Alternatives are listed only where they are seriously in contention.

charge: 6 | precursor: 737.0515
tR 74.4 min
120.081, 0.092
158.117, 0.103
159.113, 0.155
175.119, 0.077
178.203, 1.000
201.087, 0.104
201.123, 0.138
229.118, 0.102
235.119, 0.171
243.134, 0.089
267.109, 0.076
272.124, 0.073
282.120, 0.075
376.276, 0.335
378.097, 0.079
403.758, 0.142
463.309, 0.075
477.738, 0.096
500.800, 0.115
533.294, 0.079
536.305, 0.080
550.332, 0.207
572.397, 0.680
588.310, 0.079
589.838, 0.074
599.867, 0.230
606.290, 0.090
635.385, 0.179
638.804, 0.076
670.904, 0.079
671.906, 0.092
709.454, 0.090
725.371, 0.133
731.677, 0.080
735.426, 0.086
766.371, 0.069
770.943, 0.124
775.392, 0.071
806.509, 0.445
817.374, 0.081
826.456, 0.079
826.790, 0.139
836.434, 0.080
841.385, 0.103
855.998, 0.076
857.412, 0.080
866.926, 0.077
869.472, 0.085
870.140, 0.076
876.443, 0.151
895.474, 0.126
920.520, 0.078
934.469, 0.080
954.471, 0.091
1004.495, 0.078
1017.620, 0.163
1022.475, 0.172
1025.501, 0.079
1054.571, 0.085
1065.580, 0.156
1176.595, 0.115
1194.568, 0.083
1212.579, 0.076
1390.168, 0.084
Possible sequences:
1) (tmt)-DM(ox)LNVSGHLLSTAEVESALVEHEAVAEAAVVGHPHPVK(tmt) | good, 85%
Formula: C188[13C]8H316N50[15N]2O61S
Share of listed intensity explained: 35%
Bonds covered: 13 of 37
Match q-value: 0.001
Precursor neutral mass: 4416.265 Da
Assigned peaks: 272.124 internal AEA, 282.120 internal SGH, 376.276 y(1), 403.758 y(5)^2, 500.800 y(7)^2, 550.332 y(8)^2, 572.397 y(3), 599.867 y(9)^2, 635.385 y(10)^2, 670.904 y(11)^2, 709.454 y(4), 735.426 y(12)^2, 770.943 y(13)^2, 806.509 y(5), 855.998 y(15)^2, 920.520 y(16)^2

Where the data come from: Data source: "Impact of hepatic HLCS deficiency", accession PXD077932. The sample was obtained from Mus musculus. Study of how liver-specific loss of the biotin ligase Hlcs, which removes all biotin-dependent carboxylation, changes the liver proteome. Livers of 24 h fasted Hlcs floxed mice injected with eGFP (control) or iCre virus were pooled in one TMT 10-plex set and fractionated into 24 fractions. Experimental condition: run type: fraction series; material: liver; genotype: Hlcs floxed; time: 24 h fasted; tmt mix: eGFP-injected control and iCre-injected Hlcs liver knockout; fraction: 19. Proteins were proteolysed with trypsin. Spectra from Orbitrap Fusion Lumos, fragmentation method HCD.